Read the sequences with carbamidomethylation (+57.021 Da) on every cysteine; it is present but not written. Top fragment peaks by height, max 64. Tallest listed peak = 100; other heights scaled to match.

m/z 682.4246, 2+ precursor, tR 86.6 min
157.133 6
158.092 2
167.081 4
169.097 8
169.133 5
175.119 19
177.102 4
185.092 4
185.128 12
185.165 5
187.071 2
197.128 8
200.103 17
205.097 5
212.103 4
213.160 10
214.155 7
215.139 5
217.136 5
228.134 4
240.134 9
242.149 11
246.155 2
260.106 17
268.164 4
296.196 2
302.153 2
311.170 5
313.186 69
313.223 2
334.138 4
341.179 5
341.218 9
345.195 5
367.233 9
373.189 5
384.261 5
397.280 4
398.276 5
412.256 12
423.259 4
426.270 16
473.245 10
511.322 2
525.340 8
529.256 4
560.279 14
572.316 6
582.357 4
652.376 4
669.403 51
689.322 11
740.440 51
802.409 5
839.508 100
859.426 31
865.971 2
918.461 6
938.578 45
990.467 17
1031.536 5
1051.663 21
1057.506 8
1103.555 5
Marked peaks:
* 175.12 = y_1
* 246.16 = y_2
* 669.40 = y_6
* 740.44 = y_7
* 839.51 = y_8
* 938.58 = y_9
* 1051.66 = y_10
* 185.13 = b_2
* 313.19 = b_3
* 426.27 = b_4
* 525.34 = b_5
* 158.09 = y_1-NH3
* 652.38 = y_6-NH3
* 157.13 = a_2
* 398.28 = a_4
* 169.10 = internal-AP
* 169.13 = internal-PV-CO
* 185.17 = internal-LV-CO
* 197.13 = internal-PV
* 200.10 = internal-AQ
* 213.16 = internal-LV
* 214.16 = internal-QL-CO
* 228.13 = internal-VQ
* 242.15 = internal-QL
* 268.16 = internal-VAP
* 296.20 = internal-PVV
* 341.22 = internal-QLV
* 367.23 = internal-VVAP
* 412.26 = internal-AQLV
Top hit: IAQLVVAPVVQAR (prob. 99%)
Modified residues: none
Molecular formula: C62H110N18O16
Theoretical neutral mass: 1362.8347 Da
Mass error: -0.1 ppm
Organism: Ruegeria pomeroyi
Order not shown by the fragments: I1-A2, P8-Q11
Likely co-fragmented peptide: AGMLMGLESPSNR, charge 2, m/z 681.83; its peaks: b_3 260.11, b_4 373.19, y_4 473.25, y_5 560.28, y_6 689.32, y_7 802.41, y_8 859.43, y_9 990.47, y_10 1103.56

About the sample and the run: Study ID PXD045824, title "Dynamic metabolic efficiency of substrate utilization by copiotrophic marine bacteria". Species listed for the study: Alteromonas macleodii and Ruegeria pomeroyi DSS-3. Conditions of this sample: strain: DSS-3; material: cells; medium: acetate. The enzyme used for digestion was trypsin. Analysis was carried out on Orbitrap Fusion.